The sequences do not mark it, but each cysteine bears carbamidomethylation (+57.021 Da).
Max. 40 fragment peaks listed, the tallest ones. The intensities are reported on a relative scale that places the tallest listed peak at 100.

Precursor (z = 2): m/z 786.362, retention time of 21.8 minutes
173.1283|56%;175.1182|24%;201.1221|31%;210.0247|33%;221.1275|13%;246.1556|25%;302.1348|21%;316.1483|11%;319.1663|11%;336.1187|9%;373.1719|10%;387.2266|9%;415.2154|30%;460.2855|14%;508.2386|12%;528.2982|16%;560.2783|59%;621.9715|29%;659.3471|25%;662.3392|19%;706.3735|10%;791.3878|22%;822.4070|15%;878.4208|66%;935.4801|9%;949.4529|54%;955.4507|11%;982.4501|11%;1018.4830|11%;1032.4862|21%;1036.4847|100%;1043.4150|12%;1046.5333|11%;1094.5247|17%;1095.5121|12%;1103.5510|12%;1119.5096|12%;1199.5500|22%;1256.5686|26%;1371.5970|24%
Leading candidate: SLDGYSASESDTIAR [0.99]
Modifications: none
Chemical formula: C64H102N18O28
Monoisotopic mass: 1570.7111 Da
Explained intensity: 56%
Bonds covered: 11 of 14
Neutral mass: 1570.709 Da
Peak labels: 1036.4847 y(10); 878.4208 y(8); 173.1283 a(2); 949.4529 y(9); 201.1221 b(2); 1256.5686 y(12); 246.1556 y(2); 1371.5970 y(13); 175.1182 y(1); 1199.5500 y(11); 791.3878 y(7); 662.3392 y(6); 460.2855 y(4); 1018.4830 y(10)-H2O; 316.1483 b(3); 373.1719 b(4); 336.1187 internal DGY

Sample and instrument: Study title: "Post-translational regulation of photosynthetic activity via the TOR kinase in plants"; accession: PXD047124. The sample material stems from Nicotiana benthamiana. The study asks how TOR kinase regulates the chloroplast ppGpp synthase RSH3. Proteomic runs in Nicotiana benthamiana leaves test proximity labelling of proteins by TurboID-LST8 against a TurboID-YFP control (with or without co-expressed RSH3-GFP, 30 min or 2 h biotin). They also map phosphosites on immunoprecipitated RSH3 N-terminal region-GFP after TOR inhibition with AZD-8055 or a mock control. Sample conditions: material: leaf; treatment: biotin labelling; time: 2 h; extract: streptavidin enrichment of biotinylated proteins. For digestion, trypsin was used. Fragmentation: HCD; instrument: Q Exactive.